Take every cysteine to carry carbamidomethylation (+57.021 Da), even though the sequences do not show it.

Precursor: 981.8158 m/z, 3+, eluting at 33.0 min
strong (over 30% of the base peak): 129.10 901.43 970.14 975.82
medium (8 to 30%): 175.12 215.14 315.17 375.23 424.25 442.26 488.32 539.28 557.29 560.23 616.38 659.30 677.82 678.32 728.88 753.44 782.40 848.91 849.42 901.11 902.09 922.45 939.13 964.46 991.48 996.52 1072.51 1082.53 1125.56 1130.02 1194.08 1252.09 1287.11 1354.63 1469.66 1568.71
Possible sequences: {"ELKADKDYHFKVDNDENEHQLSLR": 0.99}
Calculated monoisotopic mass: 2942.4159 Da | Error: +3.3 ppm | Intensity explained: 73% | Bond coverage: 18 of 23 | Taxon: Homo sapiens
Fragment assignments: 175.12 is y1, 215.14 is a2, 315.17 is internal-KAD, 375.23 is y3, 424.25 is b4-H2O, 442.26 is b4, 488.32 is y4, 539.28 is b5-H2O, 557.29 is b5, 616.38 is y5, 677.82 is y11++, 678.32 is y11++ iso1, 728.88 is b12-H2O++, 753.44 is y6, 782.40 is b7-H2O, 848.91 is y14++, 849.42 is y14++ iso1, 901.11 is y22+++, 901.43 is y22+++ iso1, 922.45 is y15++, 975.82 is precursor-H2O+++, 996.52 is y8, 1072.51 is y17++, 1082.53 is b9-H2O, 1125.56 is y9, 1130.02 is y18++, 1194.08 is y19++, 1287.11 is y21++, 1354.63 is y11, 1469.66 is y12, 1568.71 is y13

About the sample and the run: Sample organism: Homo sapiens. The sample: material: cell lysate; method: SILAC, Q Exactive; silac pair: MCF-10A vs MCF-7. Which fragmentation method? HCD.